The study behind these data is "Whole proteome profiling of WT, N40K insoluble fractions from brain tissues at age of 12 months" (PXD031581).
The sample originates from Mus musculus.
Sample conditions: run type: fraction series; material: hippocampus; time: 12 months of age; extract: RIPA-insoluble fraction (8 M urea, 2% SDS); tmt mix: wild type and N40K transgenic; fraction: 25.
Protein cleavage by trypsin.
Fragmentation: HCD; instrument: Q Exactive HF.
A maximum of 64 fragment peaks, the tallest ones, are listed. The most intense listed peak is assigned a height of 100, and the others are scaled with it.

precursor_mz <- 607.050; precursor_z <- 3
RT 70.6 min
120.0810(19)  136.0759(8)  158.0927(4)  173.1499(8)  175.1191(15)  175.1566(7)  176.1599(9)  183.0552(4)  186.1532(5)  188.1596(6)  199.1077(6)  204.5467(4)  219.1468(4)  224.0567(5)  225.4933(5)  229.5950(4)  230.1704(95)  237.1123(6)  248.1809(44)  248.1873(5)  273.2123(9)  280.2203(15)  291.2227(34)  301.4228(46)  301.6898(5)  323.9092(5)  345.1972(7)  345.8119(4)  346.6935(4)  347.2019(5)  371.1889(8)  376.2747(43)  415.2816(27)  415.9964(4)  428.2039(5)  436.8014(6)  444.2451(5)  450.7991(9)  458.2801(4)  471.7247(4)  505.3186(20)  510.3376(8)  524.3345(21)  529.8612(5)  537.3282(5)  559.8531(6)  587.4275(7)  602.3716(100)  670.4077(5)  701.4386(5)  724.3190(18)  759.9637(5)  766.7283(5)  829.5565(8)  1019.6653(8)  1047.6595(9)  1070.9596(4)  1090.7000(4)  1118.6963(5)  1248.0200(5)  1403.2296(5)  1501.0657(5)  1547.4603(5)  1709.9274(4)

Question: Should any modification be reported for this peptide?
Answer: Yes, the peptide has a TMT 6/10/11-plex tag on the N-terminus, a TMT 6/10/11-plex tag on K1 and a TMT 6/10/11-plex tag on K10.

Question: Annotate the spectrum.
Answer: 376.27 -> y1+; 505.32 -> y2+; 602.37 -> y3+; 301.69 -> y3++; 701.44 -> y4+; 587.43 -> b1+; 829.56 -> b3+; 415.28 -> b3++; 450.80 -> b4++; 1047.66 -> b5+; 524.33 -> b5++; 1118.70 -> b6+; 559.85 -> b6++; 1019.67 -> a5+; 1090.70 -> a6+; 120.08 -> F immonium; 230.17 -> tag ion

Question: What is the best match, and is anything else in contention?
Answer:
  (tmt)-K(tmt)LEAFAVPEK(tmt), 99%

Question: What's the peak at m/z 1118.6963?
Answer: The signal at m/z 1118.6963 corresponds to b6+, namely the first 6 residues (KLEAFA), charge 1+.

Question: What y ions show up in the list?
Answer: y1, y2, y3 and y4.

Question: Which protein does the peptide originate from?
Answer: E3 ubiquitin-protein ligase MSL2 (Msl2, Q69ZF8), residues 509 to 518.

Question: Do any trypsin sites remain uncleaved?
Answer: missed=1; after K1.